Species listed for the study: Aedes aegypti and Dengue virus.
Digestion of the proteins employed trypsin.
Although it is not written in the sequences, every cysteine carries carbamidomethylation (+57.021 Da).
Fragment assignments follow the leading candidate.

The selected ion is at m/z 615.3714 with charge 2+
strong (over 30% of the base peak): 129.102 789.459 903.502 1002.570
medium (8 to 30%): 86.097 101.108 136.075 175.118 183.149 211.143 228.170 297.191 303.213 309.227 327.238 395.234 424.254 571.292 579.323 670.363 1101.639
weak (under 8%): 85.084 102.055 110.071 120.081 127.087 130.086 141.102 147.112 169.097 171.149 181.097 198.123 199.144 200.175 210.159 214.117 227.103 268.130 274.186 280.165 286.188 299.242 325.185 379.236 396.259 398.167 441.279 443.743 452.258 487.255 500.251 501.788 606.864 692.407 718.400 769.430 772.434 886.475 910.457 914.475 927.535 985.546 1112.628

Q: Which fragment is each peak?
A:
- 175.12: y1 +R
- 303.21: y2 +K
- 579.32: y4 +FE
- 692.41: y5 +L
- 789.46: y6 +P
- 395.23: y6++
- 903.50: y7 +N
- 452.26: y7++
- 1002.57: y8 +V
- 501.79: y8++
- 1101.64: y9 +V
- 228.17: b2 +KV
- 327.24: b3 +V
- 441.28: b4 +N
- 927.54: b8
- 286.19: y2-NH3
- 772.43: y6-NH3
- 886.48: y7-NH3
- 443.74: y7-NH3++
- 985.55: y8-NH3
- 210.16: b2-H2O
- 211.14: b2-NH3
- 309.23: b3-H2O
- 424.25: b4-NH3
- 101.11: a1
- 200.18: a2
- 299.24: a3
- 171.15: VV-CO internal
- 199.14: VV internal
- 214.12: VN internal
- 325.19: NPL internal
- 487.26: PLFE internal
- 86.10: L/I immonium
- 102.06: E immonium
- 120.08: F immonium

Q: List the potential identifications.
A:
  KVVNPLFEKR (prob. 0.99)